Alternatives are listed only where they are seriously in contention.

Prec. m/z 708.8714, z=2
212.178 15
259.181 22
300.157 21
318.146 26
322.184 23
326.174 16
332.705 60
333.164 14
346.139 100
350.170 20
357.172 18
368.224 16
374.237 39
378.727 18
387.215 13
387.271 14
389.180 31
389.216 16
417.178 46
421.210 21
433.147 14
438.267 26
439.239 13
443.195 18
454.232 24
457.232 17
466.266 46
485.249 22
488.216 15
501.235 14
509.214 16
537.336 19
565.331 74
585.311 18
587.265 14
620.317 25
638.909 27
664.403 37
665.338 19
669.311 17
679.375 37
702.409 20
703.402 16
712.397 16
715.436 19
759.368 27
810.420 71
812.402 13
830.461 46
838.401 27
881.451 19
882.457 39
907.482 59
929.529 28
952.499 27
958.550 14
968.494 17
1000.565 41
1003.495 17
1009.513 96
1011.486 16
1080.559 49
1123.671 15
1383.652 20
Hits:
#1 [Gln->pyro-Glu]-QYAAAVDDLLGLGK, probable
Modified residues: cyclisation to pyroglutamate on the N-terminus | Theoretical neutral mass: 1415.7296 Da | Share of listed intensity explained: 23% | Bonds covered: 6 of 13 | Observed mass: 1415.728 Da | Residues the ladder does not order: Q1-A3, D8-L10, G11-K14
Peak labels:
y4: 374.237
y7: 715.436
y8: 830.461
y9: 929.529
y10: 1000.565
b3: 346.139
b4: 417.178
b5: 488.216
a3: 318.146
a4: 389.180
internal-DDLL: 457.232

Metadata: This one is from Arabidopsis thaliana. Protease for the digest: trypsin. Note that the instrument was maXis.